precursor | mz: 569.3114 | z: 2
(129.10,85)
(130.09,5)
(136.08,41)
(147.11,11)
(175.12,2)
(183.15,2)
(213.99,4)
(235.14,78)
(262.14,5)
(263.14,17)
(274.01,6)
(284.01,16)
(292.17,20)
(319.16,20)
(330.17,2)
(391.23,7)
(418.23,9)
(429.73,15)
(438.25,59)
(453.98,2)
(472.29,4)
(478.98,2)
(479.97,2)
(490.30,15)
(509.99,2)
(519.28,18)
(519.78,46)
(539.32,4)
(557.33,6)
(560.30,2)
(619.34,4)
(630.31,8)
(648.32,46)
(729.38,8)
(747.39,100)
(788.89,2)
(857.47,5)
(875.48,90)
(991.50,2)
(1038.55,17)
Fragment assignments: 747.39 y7 | 875.48 y8 | 129.10 y1-H2O | 235.14 a2 | 438.25 y8(2+) | 648.32 y6 | 519.78 y9(2+) | 136.08 imm(Y) | 319.16 y3 | 292.17 internal-YK | 519.28 y5 | 1038.55 y9 | 263.14 b2 | 490.30 b4 | 147.11 y1 | 418.23 y4 | 630.31 y6-H2O | 729.38 y7-H2O | 391.23 b3 | 857.47 y8-H2O | 130.09 y1-NH3 | 262.14 y2 | 472.29 b4-H2O | 619.34 b5 | 330.17 internal-VET | 560.30 precursor-H2O(2+)
Sequences that fit:
- VYKVETVGDK (99%)
PTMs: none; Formula: C51H84N12O17; Monoisotopic mass: 1136.6077 Da; Precursor error: +0.4 ppm; Matched intensity: 92%; Bond coverage: 9 of 9; Protein match: Guanylate cyclase soluble subunit beta-1 (GUCY1B1, Q02153); Taxon: Homo sapiens; Observed mass: 1136.608 Da; Order taken from the database: none

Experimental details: Material from Homo sapiens was analysed. Fragmentation | HCD.